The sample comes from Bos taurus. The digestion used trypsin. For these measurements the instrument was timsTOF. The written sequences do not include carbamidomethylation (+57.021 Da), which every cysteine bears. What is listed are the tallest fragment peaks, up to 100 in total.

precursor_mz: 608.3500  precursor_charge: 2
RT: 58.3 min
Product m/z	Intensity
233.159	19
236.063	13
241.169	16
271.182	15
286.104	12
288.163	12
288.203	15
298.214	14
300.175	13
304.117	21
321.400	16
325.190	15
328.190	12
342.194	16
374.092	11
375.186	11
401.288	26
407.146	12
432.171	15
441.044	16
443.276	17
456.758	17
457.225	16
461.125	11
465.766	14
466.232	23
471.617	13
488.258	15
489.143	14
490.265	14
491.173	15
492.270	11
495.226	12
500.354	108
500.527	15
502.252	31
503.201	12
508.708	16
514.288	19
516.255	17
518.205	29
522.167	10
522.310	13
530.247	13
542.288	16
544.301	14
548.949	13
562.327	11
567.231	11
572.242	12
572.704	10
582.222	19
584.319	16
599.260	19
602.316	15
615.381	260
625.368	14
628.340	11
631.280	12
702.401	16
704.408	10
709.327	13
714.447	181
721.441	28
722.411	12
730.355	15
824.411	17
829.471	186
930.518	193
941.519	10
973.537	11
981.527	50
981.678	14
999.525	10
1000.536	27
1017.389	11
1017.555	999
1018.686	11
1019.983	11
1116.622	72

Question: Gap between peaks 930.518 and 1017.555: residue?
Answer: Here the gap is 87.037, a match for serine (S) with its residue mass of 87.032.

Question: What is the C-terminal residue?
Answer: Arginine, i.e. R.

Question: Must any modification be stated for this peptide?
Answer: Negative.

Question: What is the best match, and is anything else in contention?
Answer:
1. VVSTDVDVILR (confidence 99%)

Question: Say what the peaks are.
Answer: 271.182 = y2-NH3, 288.203 = y2, 401.288 = y3, 456.758 = y8-H2O^2, 465.766 = y8^2, 500.354 = y4, 502.252 = b5, 615.381 = y5, 714.447 = y6, 829.471 = y7, 930.518 = y8, 1000.536 = y9-NH3, 1017.555 = y9, 1116.622 = y10

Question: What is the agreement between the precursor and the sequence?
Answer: Compared with the calculated m/z (608.3508), the error amounts to -1.3 ppm.

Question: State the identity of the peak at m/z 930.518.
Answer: The annotation at m/z 930.518 is y8, which stands for the last 8 residues (TDVDVILR), charge 1+.